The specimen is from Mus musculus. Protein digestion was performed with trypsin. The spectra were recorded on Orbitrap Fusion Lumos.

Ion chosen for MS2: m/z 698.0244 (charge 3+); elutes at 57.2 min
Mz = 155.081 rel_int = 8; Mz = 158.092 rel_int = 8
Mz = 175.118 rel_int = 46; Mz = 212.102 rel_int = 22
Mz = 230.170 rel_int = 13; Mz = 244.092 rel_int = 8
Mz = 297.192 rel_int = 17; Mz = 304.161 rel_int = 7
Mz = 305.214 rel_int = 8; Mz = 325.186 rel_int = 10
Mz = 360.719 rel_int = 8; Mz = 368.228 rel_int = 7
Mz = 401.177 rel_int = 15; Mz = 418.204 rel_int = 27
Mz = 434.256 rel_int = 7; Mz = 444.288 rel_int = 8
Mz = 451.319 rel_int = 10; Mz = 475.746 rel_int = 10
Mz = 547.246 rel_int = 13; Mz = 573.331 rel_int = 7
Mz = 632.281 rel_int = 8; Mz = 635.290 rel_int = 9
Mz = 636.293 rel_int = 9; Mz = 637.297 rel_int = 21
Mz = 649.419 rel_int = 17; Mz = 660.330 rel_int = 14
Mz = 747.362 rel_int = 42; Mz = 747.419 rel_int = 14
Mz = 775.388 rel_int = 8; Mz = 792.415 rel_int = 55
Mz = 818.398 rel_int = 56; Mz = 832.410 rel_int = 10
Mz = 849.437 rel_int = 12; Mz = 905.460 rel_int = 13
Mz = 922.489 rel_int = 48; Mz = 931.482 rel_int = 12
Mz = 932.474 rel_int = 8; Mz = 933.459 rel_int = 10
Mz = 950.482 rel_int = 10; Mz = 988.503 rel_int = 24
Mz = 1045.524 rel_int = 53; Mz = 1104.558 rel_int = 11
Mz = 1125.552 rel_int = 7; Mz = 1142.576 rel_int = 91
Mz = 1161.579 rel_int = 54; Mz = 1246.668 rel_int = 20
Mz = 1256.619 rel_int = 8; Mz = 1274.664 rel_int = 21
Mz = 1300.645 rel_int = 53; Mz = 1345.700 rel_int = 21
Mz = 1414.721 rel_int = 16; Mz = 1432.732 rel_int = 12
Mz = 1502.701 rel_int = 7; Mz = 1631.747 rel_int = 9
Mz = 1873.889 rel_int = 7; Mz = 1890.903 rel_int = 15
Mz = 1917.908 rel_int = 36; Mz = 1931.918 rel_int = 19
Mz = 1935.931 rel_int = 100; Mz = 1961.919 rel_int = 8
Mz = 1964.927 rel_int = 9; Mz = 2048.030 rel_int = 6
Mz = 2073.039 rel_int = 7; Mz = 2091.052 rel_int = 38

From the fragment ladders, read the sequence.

The precursor's neutral mass is 2091.051 Da, given m/z 698.0244 and charge 3+.

y ions in order from the C-terminus, measured from water plus a proton (19.018):
y1 175.118: +156.100 = R
y2 304.161: +129.043 = E
y3 418.204: +114.043 = N
y4 547.246: +129.042 = E
y5 660.330: +113.084 = L/I
y6 747.362: +87.032 = S
y7 818.398: +71.036 = A
y8 931.482: +113.084 = L/I
y9 988.503: +57.021 = G
y10 1045.524: +57.021 = G
y11 1142.576: +97.052 = P
y13 1300.645: +158.069 = a gap that could be A + S, or G + T
y15 1502.701: +202.056 = a gap that could be D + S
y16 1631.747: +129.046 = E
Mass difference, last y ion to MH+: 460.31 = R with the terminal +304.21

b ladder, starting at 1.007 for a proton, read from the N-terminus:
b? 792.415: +791.408 = a gap (residues unknown)
b? 849.437: +57.022 = G
b? 950.482: +101.045 = T
b? 1104.558: +154.076 = a gap that could be G + P
b? 1161.579: +57.021 = G
b? 1274.664: +113.085 = L/I
b? 1345.700: +71.036 = A
b? 1432.732: +87.032 = S

From these steps alone: [+304.2071]-RE[gap 202.056]GTPGGLASLENER. Any L could be I.

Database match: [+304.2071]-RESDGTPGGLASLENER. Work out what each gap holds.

202.056 = SD (calculated 202.059)
Whole peptide: calculated 2091.052 Da, measured 2091.051.

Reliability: very high
Fragment assignments: 175.118 (y1 +R); 304.161 (y2 +E); 418.204 (y3 +N); 547.246 (y4 +E); 660.330 (y5 +L); 747.362 (y6 +S); 818.398 (y7 +A); 931.482 (y8 +L); 988.503 (y9 +G); 1045.524 (y10 +G); 1142.576 (y11 +P); 1300.645 (y13 +GT); 1502.701 (y15 +SD); 1631.747 (y16 +E); 792.415 (b4); 849.437 (b5 +G); 950.482 (b6 +T); 475.746 (b6(2+)); 1104.558 (b8 +PG); 1161.579 (b9 +G); 1274.664 (b10 +L); 1345.700 (b11 +A); 1432.732 (b12 +S); 158.092 (y1-NH3); 401.177 (y3-NH3); 1125.552 (y11-NH3); 573.331 (b2-NH3); 775.388 (b4-NH3); 832.410 (b5-NH3); 932.474 (b6-H2O); 933.459 (b6-NH3); 1414.721 (b12-H2O); 922.489 (a6); 1246.668 (a10); 155.081 (internal-PG); 212.102 (internal-PGG); 244.092 (internal-EN); 325.186 (internal-PGGL); 305.214 (cleaved tag)